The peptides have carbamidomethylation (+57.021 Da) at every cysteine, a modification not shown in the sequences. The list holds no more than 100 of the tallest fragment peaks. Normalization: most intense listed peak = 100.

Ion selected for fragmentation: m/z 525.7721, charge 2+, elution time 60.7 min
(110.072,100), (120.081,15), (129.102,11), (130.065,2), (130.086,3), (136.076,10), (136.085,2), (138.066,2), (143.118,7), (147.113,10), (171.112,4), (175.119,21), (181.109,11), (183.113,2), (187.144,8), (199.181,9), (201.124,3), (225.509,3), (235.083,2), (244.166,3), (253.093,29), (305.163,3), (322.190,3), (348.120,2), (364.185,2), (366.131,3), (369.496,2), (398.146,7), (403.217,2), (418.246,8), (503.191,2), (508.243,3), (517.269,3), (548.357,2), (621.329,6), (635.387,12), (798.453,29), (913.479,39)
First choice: HDYSILFR
Confidence: 0.99
Could also be: none
Modifications: none | Share of listed intensity explained: 76% | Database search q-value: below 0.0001 | From protein: Large ribosomal subunit protein bL12c (LOC101263560, A0A3Q7FD59) | Location: 53-60 | Measured neutral mass: 1049.530 Da
Assigned peaks: 110.072 = imm H; 120.081 = imm F; 136.076 = imm Y; 175.119 = y1; 183.113 = int SI-H2O; 201.124 = int SI; 235.083 = b2-H2O; 253.093 = b2; 305.163 = y2-NH3; 322.190 = y2; 348.120 = int DYS-H2O; 364.185 = int YSI; 366.131 = int DYS; 398.146 = b3-H2O; 418.246 = y3-NH3; 503.191 = b4; 548.357 = y4; 635.387 = y5; 798.453 = y6; 913.479 = y7

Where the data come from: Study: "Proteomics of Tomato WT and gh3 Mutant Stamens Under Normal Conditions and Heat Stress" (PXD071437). Taxon: Solanum lycopersicum. Sample details: strain: Micro-Tom; material: stamens from 10 mm floral buds. Protein cleavage by trypsin. For these measurements the instrument was Q Exactive.